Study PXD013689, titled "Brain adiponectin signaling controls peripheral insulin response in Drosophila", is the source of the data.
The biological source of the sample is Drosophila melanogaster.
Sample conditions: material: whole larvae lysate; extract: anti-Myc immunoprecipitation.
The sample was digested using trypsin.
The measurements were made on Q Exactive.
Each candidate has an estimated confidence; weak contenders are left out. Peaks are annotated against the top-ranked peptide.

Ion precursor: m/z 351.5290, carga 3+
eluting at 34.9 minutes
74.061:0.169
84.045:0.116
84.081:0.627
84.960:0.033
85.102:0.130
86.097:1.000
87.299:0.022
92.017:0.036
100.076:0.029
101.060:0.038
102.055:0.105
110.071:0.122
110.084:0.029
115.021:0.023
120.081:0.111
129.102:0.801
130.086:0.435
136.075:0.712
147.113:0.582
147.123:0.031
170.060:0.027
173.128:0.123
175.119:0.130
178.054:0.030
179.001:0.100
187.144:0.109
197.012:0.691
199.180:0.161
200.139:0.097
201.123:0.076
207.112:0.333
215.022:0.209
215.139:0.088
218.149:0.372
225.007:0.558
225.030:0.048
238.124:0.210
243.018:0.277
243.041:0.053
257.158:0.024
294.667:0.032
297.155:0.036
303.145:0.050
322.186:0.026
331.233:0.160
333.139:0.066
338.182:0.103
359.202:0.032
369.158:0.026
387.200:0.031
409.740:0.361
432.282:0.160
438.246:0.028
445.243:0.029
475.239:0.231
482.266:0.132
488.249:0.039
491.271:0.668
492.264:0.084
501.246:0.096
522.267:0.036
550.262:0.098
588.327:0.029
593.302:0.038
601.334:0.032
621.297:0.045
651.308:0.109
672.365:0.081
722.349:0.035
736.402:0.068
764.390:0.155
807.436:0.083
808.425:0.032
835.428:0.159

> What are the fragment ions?
147.113 -> y1 +K; 74.061 -> y1++; 218.149 -> y2 +A; 331.233 -> y3 +L; 432.282 -> y4 +T; 409.740 -> y7++ +RTE; 491.271 -> y8++ +Y; 621.297 -> b5; 722.349 -> b6 +T; 835.428 -> b7 +L; 129.102 -> y1-H2O; 130.086 -> y1-NH3; 200.139 -> y2-H2O; 201.123 -> y2-NH3; 482.266 -> y8-H2O++; 207.112 -> a2; 593.302 -> a5; 807.436 -> a7; 187.144 -> int. TL-CO; 215.139 -> int. TL; 387.200 -> int. RTE; 488.249 -> int. RTET; 550.262 -> int. YRTE; 84.045 -> immonium E-H2O; 84.081 -> immonium K-NH3; 86.097 -> immonium L/I; 102.055 -> immonium E; 136.075 -> immonium Y

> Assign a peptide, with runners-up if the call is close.
AYRTETLAK (prob. 0.99)

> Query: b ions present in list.
b5, b6 and b7.

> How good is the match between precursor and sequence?
m/z (calc) = 351.5293; error = -1.0 ppm.

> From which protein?
Uncharacterized protein, isoform T (CG3950, M9PDW8), residues 138 to 146; the same sequence is also encoded elsewhere (other genes: 2).

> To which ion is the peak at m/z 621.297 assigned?
m/z: 621.297 | Ion: b5 | Description: the first 5 residues (AYRTE), charge 1+